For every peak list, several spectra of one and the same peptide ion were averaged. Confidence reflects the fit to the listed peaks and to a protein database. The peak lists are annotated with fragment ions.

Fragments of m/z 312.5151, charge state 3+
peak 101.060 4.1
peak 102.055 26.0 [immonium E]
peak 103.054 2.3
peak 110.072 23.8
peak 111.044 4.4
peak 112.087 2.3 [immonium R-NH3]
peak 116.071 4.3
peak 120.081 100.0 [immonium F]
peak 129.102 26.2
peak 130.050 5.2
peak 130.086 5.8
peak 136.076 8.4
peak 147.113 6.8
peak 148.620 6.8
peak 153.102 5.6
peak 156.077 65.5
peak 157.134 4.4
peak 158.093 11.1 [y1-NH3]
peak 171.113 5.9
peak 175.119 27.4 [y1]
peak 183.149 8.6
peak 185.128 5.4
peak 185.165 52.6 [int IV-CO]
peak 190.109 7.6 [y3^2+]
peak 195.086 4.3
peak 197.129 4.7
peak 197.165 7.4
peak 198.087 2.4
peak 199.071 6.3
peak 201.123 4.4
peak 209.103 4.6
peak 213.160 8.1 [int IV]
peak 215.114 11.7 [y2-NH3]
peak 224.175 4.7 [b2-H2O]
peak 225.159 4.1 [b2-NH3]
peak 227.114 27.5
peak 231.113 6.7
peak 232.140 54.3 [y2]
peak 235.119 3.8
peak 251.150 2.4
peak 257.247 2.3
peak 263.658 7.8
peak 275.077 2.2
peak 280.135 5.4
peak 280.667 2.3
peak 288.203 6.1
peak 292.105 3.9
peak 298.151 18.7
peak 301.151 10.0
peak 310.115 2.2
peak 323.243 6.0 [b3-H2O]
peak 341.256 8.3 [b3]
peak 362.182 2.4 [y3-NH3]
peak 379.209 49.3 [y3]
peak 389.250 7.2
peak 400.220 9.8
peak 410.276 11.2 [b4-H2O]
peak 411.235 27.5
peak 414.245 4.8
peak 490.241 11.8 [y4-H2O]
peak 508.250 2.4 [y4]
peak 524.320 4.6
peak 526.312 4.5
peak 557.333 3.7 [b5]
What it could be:
1. KIVSEFGR | confident, 99%
Formula: C42H70N12O12; Calculated mass: 934.5236 Da; Intensity explained: 51%; Source protein: Small ribosomal subunit protein uS15 (rpsO, P0ADZ4); Residues the ladder does not order: K1-V3

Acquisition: Source species: Escherichia coli. Fragmentation type: HCD.